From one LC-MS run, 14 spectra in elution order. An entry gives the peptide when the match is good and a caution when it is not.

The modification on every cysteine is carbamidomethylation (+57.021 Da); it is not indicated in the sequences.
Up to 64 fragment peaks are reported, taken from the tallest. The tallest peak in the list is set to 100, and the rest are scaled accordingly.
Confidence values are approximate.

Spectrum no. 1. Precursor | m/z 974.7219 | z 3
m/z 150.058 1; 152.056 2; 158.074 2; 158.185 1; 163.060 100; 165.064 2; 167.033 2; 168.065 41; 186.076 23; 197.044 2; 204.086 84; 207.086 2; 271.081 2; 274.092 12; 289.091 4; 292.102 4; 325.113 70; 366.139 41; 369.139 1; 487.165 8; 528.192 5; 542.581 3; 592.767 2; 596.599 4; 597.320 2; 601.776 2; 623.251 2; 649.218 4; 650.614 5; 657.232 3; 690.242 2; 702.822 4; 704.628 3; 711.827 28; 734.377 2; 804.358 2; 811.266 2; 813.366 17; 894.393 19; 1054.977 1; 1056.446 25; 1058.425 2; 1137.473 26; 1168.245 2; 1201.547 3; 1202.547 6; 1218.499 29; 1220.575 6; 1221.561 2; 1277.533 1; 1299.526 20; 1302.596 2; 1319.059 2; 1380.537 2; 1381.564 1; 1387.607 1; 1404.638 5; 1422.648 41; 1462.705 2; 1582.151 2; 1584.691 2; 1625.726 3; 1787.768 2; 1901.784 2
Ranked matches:
1. ENQNHSYSLK with an N-glycan of about 1703 Da, composition not settled, 0.90
Fragment ions: 597.32 [y(5)+], 734.38 [y(6)+], 623.25 [b(5)+], 1056.45 [b(9)-NH3+], 168.07 [HexNAc-2H2O oxonium], 186.08 [HexNAc-H2O oxonium], 204.09 [HexNAc oxonium], 366.14 [HexHexNAc oxonium], 528.19 [Hex2HexNAc oxonium], 542.58 [Y2+++], 596.60 [Y3+++], 650.61 [Y4+++], 704.63 [Y5+++], 711.83 [Y1++], 813.37 [Y2++], 894.39 [Y3++], 1422.65 [Y1+], 1625.73 [Y2+], 1787.77 [Y3+]

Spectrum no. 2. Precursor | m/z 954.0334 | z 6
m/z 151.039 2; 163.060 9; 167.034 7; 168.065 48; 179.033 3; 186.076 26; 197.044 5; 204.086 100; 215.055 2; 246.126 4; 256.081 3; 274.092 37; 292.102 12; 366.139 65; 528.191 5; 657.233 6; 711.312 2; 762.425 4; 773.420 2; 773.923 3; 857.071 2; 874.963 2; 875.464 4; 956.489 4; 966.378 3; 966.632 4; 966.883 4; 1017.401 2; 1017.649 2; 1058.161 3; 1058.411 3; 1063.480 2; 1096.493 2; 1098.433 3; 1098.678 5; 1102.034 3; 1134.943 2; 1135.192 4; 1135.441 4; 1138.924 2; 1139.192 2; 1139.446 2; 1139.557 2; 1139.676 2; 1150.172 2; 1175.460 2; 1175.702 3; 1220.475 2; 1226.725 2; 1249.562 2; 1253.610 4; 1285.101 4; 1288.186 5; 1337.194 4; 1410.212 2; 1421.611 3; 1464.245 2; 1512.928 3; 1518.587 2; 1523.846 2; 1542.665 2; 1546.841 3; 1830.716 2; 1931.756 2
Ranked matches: not identified

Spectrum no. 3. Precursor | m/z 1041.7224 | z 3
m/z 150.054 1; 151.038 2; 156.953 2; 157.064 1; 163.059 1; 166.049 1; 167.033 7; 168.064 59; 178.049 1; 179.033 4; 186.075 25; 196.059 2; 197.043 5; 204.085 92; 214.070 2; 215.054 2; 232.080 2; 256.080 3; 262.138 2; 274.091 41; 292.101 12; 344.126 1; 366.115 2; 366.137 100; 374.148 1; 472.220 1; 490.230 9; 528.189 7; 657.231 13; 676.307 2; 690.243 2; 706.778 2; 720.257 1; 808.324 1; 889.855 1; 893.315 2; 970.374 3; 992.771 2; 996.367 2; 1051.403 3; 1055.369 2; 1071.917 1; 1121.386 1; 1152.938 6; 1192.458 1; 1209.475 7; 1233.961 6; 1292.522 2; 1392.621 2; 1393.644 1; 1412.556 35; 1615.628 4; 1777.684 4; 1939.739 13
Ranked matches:
1. VN[Glycan:HexNAc4Hex5NeuAc1]CCWPMDK, 0.90
Error: -3.0 ppm
Fragment ions: 262.14 [y(2)+], 490.23 [y(4)+], 676.31 [y(5)+], 996.37 [y(7)+], 374.15 [b(3)+], 720.26 [b(5)+], 472.22 [y(4)-H2O+], 168.06 [HexNAc-2H2O oxonium], 186.08 [HexNAc-H2O oxonium], 204.09 [HexNAc oxonium], 274.09 [NeuAc-H2O oxonium], 292.10 [NeuAc oxonium], 366.14 [HexHexNAc oxonium], 528.19 [Hex2HexNAc oxonium], 657.23 [HexHexNAcNeuAc oxonium], 706.78 [Y1++], 808.32 [Y2++], 970.37 [Y4++], 1051.40 [Y5++], 1209.48 [Y0+], 1412.56 [Y1+], 1615.63 [Y2+], 1777.68 [Y3+], 1939.74 [Y4+], 344.13 [int PMD]

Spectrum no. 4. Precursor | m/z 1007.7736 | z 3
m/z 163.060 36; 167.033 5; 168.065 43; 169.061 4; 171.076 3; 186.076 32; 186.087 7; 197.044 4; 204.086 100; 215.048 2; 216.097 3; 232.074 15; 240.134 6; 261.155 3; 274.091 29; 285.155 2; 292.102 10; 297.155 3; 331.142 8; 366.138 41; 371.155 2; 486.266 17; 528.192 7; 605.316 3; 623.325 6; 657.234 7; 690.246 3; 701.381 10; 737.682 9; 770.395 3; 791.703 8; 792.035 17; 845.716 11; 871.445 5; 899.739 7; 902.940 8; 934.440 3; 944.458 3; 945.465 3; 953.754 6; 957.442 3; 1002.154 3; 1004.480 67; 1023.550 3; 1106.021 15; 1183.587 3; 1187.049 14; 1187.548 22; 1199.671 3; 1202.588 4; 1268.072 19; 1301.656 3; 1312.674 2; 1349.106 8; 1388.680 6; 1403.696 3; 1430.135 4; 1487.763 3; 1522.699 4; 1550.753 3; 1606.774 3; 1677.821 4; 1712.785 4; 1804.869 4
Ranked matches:
1. ACVAGFTNITFHPQNK carrying about 1216 Da of N-glycan of unsettled composition, 0.90
Fragment ions: 261.16 [y(2)+], 486.27 [y(4)+], 623.33 [y(5)+], 770.40 [y(6)+], 871.45 [y(7)+], 1403.70 [y(12)+], 232.07 [b(2)+], 331.14 [b(3)+], 934.44 [b(9)+], 168.07 [HexNAc-2H2O oxonium], 186.08 [HexNAc-H2O oxonium], 204.09 [HexNAc oxonium], 366.14 [HexHexNAc oxonium], 528.19 [Hex2HexNAc oxonium], 737.68 [Y2+++], 791.70 [Y3+++], 845.72 [Y4+++], 899.74 [Y5+++], 902.94 [Y0++], 1004.48 [Y1++], 1106.02 [Y2++], 1187.05 [Y3++], 1268.07 [Y4++], 1349.11 [Y5++], 1804.87 [Y0+], 216.10 [int TN], 792.04 [Y3+++ 13C], 1187.55 [Y3++ 13C]

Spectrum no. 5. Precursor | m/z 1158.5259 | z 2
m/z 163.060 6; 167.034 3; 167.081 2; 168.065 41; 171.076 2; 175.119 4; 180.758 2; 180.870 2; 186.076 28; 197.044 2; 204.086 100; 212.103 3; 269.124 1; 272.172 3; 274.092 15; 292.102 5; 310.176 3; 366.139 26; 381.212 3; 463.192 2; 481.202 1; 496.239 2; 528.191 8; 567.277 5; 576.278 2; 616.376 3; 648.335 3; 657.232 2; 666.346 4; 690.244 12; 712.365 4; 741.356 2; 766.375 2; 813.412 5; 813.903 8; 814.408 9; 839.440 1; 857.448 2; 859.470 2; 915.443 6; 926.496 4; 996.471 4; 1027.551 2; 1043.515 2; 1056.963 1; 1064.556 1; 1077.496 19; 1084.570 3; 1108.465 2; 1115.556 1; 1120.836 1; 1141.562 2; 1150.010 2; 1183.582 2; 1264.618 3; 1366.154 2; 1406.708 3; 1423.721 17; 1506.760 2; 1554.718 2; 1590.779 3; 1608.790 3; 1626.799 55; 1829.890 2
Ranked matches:
1. AGPNGTLFVADAYK carrying about 892 Da of N-glycan of unsettled composition, 0.90
Fragment ions: 310.18 [y(2)+], 381.21 [y(3)+], 496.24 [y(4)+], 567.28 [y(5)+], 666.35 [y(6)+], 813.41 [y(7)+], 926.50 [y(8)+], 1027.55 [y(9)+], 1084.57 [y(10)+], 648.34 [y(12)++], 857.45 [b(9)+], 1043.52 [b(11)+], 481.20 [b(6)-NH3+], 741.36 [b(8)-NH3+], 839.44 [b(9)-H2O+], 168.07 [HexNAc-2H2O oxonium], 186.08 [HexNAc-H2O oxonium], 204.09 [HexNAc oxonium], 366.14 [HexHexNAc oxonium], 528.19 [Hex2HexNAc oxonium], 712.37 [Y0++], 813.90 [Y1++], 915.44 [Y2++], 996.47 [Y3++], 1077.50 [Y4++], 1423.72 [Y0+], 1626.80 [Y1+], 1829.89 [Y2+], 212.10 [int PN], 269.12 [int GPN], 814.41 [Y1++ 13C]

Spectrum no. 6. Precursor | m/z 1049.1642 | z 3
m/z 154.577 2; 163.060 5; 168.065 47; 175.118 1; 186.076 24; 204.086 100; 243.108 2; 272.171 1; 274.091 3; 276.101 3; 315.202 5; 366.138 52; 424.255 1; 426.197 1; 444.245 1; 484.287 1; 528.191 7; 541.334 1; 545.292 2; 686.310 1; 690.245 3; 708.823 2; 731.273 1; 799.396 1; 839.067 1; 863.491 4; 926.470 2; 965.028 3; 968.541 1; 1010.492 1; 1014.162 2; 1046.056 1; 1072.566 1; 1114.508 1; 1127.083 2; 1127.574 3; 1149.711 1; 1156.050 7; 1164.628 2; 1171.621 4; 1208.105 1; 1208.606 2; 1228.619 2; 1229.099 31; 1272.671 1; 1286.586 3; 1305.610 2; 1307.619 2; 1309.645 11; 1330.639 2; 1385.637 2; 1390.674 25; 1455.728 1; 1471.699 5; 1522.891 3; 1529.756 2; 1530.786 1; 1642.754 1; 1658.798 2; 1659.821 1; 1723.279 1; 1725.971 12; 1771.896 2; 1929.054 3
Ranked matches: no confident match

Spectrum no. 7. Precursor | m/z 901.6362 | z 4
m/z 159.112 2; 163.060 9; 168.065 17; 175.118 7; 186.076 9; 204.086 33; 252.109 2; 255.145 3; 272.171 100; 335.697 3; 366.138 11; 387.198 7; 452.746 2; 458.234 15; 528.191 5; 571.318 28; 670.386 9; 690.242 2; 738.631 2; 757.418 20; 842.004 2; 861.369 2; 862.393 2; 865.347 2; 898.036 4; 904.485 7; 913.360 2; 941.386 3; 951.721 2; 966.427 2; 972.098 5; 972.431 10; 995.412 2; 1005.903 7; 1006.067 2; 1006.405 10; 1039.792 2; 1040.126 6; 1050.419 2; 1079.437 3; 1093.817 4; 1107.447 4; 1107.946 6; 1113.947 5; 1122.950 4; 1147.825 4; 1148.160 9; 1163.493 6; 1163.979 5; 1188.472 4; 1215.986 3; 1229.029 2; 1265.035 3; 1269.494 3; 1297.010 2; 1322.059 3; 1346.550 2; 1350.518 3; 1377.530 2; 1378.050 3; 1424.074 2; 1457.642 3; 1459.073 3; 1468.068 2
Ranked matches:
1. HNN[Glycan:HexNAc2Hex3]DTQHIWESDSNEFSVIADPR, 0.90
Error: -0.6 ppm
Fragment ions: 175.12 [y(1)+], 272.17 [y(2)+], 387.20 [y(3)+], 458.23 [y(4)+], 571.32 [y(5)+], 670.39 [y(6)+], 335.70 [y(6)++], 757.42 [y(7)+], 904.49 [y(8)+], 452.75 [y(8)++], 252.11 [b(2)+], 255.15 [y(2)-NH3+], 168.07 [HexNAc-2H2O oxonium], 186.08 [HexNAc-H2O oxonium], 204.09 [HexNAc oxonium], 366.14 [HexHexNAc oxonium], 528.19 [Hex2HexNAc oxonium], 972.10 [Y1+++], 1039.79 [Y2+++], 1093.82 [Y3+++], 1147.83 [Y4+++], 1457.64 [Y1++], 972.43 [Y1+++ 13C], 1040.13 [Y2+++ 13C], 1148.16 [Y4+++ 13C]

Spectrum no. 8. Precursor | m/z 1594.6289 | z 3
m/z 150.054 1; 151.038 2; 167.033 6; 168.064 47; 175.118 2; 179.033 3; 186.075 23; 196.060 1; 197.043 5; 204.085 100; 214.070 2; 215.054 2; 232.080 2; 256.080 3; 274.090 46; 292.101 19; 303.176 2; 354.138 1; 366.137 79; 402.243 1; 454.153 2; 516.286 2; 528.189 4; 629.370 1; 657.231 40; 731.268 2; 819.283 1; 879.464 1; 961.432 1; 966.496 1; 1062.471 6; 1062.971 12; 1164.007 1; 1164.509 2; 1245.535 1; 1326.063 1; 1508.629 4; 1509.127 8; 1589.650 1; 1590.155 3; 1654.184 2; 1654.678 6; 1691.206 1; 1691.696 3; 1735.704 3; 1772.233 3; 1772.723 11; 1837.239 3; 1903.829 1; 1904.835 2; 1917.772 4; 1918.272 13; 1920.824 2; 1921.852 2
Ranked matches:
1. QNQCFYNSSYLNVQR with an N-glycan of composition HexNAc5Hex6NeuAc3 (+2861.000 Da); the site is not settled, 0.90
Fragment ions: 175.12 [y(1)+], 303.18 [y(2)+], 402.24 [y(3)+], 516.29 [y(4)+], 629.37 [y(5)+], 879.46 [y(7)+], 966.50 [y(8)+], 354.14 [b(3)-NH3+], 168.06 [HexNAc-2H2O oxonium], 186.08 [HexNAc-H2O oxonium], 204.09 [HexNAc oxonium], 274.09 [NeuAc-H2O oxonium], 292.10 [NeuAc oxonium], 366.14 [HexHexNAc oxonium], 528.19 [Hex2HexNAc oxonium], 657.23 [HexHexNAcNeuAc oxonium], 1062.47 [Y1++], 1164.01 [Y2++], 1326.06 [Y4++], 1062.97 [Y1++ 13C], 1164.51 [Y2++ 13C]

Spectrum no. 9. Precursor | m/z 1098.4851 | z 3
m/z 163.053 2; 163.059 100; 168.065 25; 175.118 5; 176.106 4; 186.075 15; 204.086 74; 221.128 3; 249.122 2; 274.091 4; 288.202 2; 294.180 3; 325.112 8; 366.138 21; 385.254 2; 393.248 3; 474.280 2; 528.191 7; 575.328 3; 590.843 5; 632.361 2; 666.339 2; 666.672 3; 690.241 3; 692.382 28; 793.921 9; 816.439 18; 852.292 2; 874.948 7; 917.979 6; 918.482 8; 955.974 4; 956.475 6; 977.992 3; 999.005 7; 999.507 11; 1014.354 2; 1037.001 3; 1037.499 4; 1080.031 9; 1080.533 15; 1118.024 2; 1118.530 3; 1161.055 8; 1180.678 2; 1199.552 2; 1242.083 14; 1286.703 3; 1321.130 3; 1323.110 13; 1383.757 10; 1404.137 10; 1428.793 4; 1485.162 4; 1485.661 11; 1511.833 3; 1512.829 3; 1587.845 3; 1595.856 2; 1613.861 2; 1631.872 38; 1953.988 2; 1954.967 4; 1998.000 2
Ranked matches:
1. FTPPVVNVTWLR carrying about 1865 Da of N-glycan of unsettled composition, 0.90
Fragment ions: 175.12 [y(1)+], 288.20 [y(2)+], 474.28 [y(3)+], 575.33 [y(4)+], 1180.68 [y(10)+], 590.84 [y(10)++], 249.12 [b(2)+], 632.36 [y(11)-H2O++], 221.13 [a(2)+], 168.07 [HexNAc-2H2O oxonium], 186.08 [HexNAc-H2O oxonium], 204.09 [HexNAc oxonium], 366.14 [HexHexNAc oxonium], 528.19 [Hex2HexNAc oxonium], 666.34 [Y3+++], 816.44 [Y1++], 917.98 [Y2++], 999.01 [Y3++], 1080.03 [Y4++], 1161.06 [Y5++], 1428.79 [Y0+], 1631.87 [Y1+], 294.18 [int PPV], 393.25 [int PPVV], 666.67 [Y3+++ 13C], 918.48 [Y2++ 13C], 999.51 [Y3++ 13C], 1080.53 [Y4++ 13C]

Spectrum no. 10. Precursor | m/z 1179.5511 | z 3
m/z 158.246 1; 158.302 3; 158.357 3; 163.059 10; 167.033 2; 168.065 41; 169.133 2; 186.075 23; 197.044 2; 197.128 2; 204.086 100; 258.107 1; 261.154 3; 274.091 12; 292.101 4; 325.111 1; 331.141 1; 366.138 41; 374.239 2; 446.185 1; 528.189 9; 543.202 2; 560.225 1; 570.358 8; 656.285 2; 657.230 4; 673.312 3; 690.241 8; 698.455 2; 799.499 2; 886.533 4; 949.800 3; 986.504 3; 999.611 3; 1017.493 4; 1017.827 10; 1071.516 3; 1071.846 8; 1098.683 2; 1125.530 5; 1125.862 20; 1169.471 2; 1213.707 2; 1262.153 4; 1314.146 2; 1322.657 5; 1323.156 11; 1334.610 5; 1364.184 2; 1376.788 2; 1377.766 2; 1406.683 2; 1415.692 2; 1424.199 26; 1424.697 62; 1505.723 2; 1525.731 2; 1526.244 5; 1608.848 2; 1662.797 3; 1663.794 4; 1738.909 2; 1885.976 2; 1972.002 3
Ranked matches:
1. TSQENISFETMYDVLSTKPVLNK carrying about 892 Da of N-glycan of unsettled composition, 0.90
Fragment ions: 261.15 [y(2)+], 374.24 [y(3)+], 570.36 [y(5)+], 698.46 [y(6)+], 799.50 [y(7)+], 886.53 [y(8)+], 999.61 [y(9)+], 1098.68 [y(10)+], 1213.71 [y(11)+], 1608.85 [y(14)+], 1972.00 [y(17)+], 986.50 [y(17)++], 446.19 [b(4)+], 560.23 [b(5)+], 673.31 [b(6)+], 543.20 [b(5)-NH3+], 656.29 [b(6)-NH3+], 168.07 [HexNAc-2H2O oxonium], 186.08 [HexNAc-H2O oxonium], 204.09 [HexNAc oxonium], 366.14 [HexHexNAc oxonium], 528.19 [Hex2HexNAc oxonium], 949.80 [Y1+++], 1017.49 [Y2+++], 1071.52 [Y3+++], 1125.53 [Y4+++], 1322.66 [Y0++], 1424.20 [Y1++], 1525.73 [Y2++], 169.13 [int PV-CO], 197.13 [int PV], 258.11 [int QE], 1017.83 [Y2+++ 13C], 1071.85 [Y3+++ 13C], 1323.16 [Y0++ 13C], 1424.70 [Y1++ 13C], 1526.24 [Y2++ 13C]

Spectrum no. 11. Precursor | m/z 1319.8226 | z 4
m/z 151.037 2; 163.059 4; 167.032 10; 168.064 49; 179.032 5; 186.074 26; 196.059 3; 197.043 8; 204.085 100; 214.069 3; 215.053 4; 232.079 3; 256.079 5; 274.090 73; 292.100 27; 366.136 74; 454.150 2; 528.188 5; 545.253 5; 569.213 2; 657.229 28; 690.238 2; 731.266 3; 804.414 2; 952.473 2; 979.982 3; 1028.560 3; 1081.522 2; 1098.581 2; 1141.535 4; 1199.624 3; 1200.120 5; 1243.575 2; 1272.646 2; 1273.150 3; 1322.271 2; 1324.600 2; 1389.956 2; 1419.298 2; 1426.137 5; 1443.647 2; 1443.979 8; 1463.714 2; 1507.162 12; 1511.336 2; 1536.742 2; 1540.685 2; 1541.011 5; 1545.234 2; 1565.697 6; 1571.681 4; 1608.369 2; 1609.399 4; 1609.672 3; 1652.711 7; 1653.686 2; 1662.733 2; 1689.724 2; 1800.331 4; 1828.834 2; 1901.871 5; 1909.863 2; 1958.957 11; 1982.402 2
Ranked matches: no reliable match

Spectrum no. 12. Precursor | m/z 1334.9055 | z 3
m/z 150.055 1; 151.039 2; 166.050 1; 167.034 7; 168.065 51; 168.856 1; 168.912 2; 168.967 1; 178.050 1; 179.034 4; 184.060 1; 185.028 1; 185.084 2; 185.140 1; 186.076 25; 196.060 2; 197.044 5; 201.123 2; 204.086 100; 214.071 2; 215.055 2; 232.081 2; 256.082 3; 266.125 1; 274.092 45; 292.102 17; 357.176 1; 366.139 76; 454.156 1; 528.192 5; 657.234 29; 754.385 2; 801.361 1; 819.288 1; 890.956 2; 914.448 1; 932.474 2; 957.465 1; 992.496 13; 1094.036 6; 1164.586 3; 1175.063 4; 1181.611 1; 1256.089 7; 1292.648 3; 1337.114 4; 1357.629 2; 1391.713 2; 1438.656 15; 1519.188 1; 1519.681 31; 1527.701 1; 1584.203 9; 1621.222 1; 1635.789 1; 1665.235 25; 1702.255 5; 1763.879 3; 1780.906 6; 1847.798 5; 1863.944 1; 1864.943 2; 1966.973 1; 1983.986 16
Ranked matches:
1. DLQSLEDILHQVENK, glycosylated (about 2222 Da of glycan, composition uncertain), 0.90
Fragment ions: 754.39 [y(6)+], 357.18 [b(3)+], 801.36 [b(7)+], 914.45 [b(8)+], 1164.59 [b(10)+], 1292.65 [b(11)+], 1391.71 [b(12)+], 201.12 [a(2)+], 168.07 [HexNAc-2H2O oxonium], 186.08 [HexNAc-H2O oxonium], 204.09 [HexNAc oxonium], 274.09 [NeuAc-H2O oxonium], 292.10 [NeuAc oxonium], 366.14 [HexHexNAc oxonium], 528.19 [Hex2HexNAc oxonium], 657.23 [HexHexNAcNeuAc oxonium], 890.96 [Y0++], 992.50 [Y1++], 1094.04 [Y2++], 1175.06 [Y3++], 1256.09 [Y4++], 1337.11 [Y5++], 1780.91 [Y0+], 1983.99 [Y1+], 266.13 [int HQ]

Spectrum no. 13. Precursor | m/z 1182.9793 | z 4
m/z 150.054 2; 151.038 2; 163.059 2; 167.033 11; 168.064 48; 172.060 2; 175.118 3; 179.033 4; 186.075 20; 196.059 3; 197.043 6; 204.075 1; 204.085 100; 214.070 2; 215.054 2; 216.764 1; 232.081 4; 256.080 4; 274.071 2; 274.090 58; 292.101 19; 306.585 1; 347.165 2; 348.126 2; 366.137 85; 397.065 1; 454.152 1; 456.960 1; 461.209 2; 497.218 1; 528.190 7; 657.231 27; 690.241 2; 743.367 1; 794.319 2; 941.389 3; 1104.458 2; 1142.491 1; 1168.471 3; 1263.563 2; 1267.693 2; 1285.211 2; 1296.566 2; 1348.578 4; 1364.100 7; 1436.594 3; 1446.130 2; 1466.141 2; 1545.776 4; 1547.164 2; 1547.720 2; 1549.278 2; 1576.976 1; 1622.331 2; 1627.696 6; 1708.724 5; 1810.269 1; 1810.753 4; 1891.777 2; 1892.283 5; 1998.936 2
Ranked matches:
1. QLEEFLN[Glycan:HexNAc4Hex5NeuAc2]QSSPFYFWM[Oxidation]NGDR, 0.90
Error: -0.2 ppm
Fragment ions: 175.12 [y(1)+], 347.17 [y(3)+], 461.21 [y(4)+], 794.32 [y(6)+], 941.39 [y(7)+], 1104.46 [y(8)+], 1348.58 [y(10)+], 743.37 [b(6)-NH3+], 168.06 [HexNAc-2H2O oxonium], 186.08 [HexNAc-H2O oxonium], 204.09 [HexNAc oxonium], 274.09 [NeuAc-H2O oxonium], 292.10 [NeuAc oxonium], 366.14 [HexHexNAc oxonium], 528.19 [Hex2HexNAc oxonium], 657.23 [HexHexNAcNeuAc oxonium], 1364.10 [Y1++], 1627.70 [Y4++], 1708.72 [Y5++], 497.22 [int YFW]

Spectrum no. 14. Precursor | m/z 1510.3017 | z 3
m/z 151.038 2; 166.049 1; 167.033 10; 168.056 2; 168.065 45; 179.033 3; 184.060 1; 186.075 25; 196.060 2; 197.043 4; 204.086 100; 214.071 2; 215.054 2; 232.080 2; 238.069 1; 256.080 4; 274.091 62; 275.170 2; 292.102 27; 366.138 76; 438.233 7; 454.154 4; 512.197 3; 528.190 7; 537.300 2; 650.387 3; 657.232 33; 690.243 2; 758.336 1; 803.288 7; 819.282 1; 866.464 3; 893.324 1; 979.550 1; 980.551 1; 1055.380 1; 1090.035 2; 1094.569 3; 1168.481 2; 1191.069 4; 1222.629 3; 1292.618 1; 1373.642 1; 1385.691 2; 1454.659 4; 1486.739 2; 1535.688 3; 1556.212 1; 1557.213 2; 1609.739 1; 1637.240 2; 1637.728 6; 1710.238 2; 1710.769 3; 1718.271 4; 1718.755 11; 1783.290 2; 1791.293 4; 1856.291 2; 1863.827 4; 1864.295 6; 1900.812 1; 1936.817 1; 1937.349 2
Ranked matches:
1. SLTFN[Glycan:HexNAc4Hex5Fuc1NeuAc2]ETYQDISELVYGAK, 0.90
Error: +0.0 ppm
Fragment ions: 275.17 [y(3)+], 438.23 [y(4)+], 537.30 [y(5)+], 650.39 [y(6)+], 866.46 [y(8)+], 979.55 [y(9)+], 1094.57 [y(10)+], 1222.63 [y(11)+], 1385.69 [y(12)+], 1486.74 [y(13)+], 168.07 [HexNAc-2H2O oxonium], 186.08 [HexNAc-H2O oxonium], 204.09 [HexNAc oxonium], 274.09 [NeuAc-H2O oxonium], 292.10 [NeuAc oxonium], 366.14 [HexHexNAc oxonium], 512.20 [HexHexNAcFuc oxonium], 528.19 [Hex2HexNAc oxonium], 657.23 [HexHexNAcNeuAc oxonium], 1191.07 [Y1++], 1292.62 [Y2++], 1373.64 [Y3++], 1454.66 [Y4++], 1535.69 [Y5++], 980.55 [y(9)+ 13C]

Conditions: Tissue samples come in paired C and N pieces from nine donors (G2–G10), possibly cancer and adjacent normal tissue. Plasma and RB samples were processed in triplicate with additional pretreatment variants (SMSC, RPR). The protease here was trypsin. Fragmented by HCD.